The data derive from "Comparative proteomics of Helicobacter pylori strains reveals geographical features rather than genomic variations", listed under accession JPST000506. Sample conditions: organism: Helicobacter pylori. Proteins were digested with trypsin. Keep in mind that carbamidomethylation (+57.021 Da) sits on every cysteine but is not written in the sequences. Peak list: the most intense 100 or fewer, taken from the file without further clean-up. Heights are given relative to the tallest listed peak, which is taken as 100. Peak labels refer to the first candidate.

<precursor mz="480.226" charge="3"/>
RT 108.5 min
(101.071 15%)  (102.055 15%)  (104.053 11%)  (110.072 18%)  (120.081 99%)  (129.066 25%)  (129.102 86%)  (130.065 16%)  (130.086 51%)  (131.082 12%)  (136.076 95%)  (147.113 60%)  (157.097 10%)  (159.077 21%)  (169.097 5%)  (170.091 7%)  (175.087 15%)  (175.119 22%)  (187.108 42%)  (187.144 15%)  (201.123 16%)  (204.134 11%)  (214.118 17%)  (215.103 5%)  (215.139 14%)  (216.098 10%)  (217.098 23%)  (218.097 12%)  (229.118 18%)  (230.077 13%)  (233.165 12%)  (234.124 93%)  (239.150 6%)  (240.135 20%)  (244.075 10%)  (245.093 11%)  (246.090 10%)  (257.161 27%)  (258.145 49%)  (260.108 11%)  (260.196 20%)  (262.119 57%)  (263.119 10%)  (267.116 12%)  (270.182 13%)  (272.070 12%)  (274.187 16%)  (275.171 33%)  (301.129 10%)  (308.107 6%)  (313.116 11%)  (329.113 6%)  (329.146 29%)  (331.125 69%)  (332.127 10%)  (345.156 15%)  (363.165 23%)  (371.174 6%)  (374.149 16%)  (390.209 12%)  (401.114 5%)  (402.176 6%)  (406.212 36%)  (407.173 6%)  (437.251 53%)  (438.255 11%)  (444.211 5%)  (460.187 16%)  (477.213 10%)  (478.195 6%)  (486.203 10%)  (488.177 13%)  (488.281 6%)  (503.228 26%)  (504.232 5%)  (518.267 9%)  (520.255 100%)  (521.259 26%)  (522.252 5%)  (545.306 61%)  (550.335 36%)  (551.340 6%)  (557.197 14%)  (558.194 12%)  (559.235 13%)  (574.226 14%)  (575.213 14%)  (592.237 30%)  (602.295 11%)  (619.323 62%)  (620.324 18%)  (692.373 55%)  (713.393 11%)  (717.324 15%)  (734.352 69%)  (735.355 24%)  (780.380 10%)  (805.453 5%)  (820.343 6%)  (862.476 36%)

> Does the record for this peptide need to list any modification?
Nope.

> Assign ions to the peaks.
  147.113 y1 +K
  275.171 y2 +Q
  406.212 y3 +M
  520.255 y4 +N
  619.323 y5 +V
  734.352 y6 +D
  262.119 b2 +NF
  363.165 b3 +T
  477.213 b5 +GG
  592.237 b6 +D
  820.343 b8 +LD
  129.102 y1-H2O
  130.086 y1-NH3
  257.161 y2-H2O
  258.145 y2-NH3
  503.228 y4-NH3
  602.295 y5-NH3
  717.324 y6-NH3
  245.093 b2-NH3
  345.156 b3-H2O
  402.176 b4-H2O
  460.187 b5-NH3
  574.226 b6-H2O
  575.213 b6-NH3
  234.124 a2
  131.082 int. TG-CO
  159.077 int. TG
  187.108 int. DV-CO
  201.123 int. DL-CO
  214.118 int. VN
  215.103 int. DV
  216.098 int. TGG
  218.097 int. NM-CO
  229.118 int. DL
  230.077 int. GGD
  246.090 int. NM
  260.108 int. MQ
  329.146 int. DVN
  331.125 int. TGGD
  374.149 int. NMQ
  101.071 immonium Q
  104.053 immonium M
  120.081 immonium F
  263.119 b2+i
  332.127 int. TGGD+i
  504.232 y4-NH3+i
  521.259 y4+i
  620.324 y5+i
  735.355 y6+i

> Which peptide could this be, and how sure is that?
1) NFTGGDLDVNMQK (very strong)

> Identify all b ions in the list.
b2, b3, b5, b6 and b8.

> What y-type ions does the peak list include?
y1, y2, y3, y4, y5 and y6.